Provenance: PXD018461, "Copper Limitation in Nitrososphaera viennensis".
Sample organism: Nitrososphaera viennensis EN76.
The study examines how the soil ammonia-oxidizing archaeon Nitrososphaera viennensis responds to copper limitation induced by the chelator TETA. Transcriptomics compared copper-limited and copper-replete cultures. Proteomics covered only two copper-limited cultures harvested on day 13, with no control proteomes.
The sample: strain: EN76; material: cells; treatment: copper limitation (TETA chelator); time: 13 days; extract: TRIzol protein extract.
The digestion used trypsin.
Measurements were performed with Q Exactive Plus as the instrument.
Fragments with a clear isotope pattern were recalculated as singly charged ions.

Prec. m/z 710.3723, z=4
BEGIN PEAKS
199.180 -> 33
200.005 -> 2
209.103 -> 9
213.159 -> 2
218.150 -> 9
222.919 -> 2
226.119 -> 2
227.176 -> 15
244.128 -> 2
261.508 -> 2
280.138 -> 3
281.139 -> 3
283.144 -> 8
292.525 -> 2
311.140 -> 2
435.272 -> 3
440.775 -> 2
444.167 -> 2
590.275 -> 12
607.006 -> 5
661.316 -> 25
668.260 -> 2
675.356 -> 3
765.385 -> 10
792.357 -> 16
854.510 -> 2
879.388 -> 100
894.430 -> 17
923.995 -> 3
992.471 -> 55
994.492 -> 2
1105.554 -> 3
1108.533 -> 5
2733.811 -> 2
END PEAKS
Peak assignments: 199.180 [a2], 209.103 [internal AH], 218.150 [y2], 227.176 [b2], 244.128 [internal DK], 435.272 [b4], 590.275 [y5], 661.316 [y6], 675.356 [b12²⁺], 765.385 [b7], 792.357 [y7], 879.388 [y8], 894.430 [b8], 923.995 [b16²⁺], 992.471 [y9], 1105.554 [y10], 1108.533 [b10]
Peptide: LLAHSNEEVDKLKQQIISMANEEAK (0.99)
Calculated mass: 2837.4593 Da | Intensity explained: 88% | Bonds covered: 13 of 24 | Taxon: Nitrososphaera viennensis | Precursor neutral mass: 2837.460 Da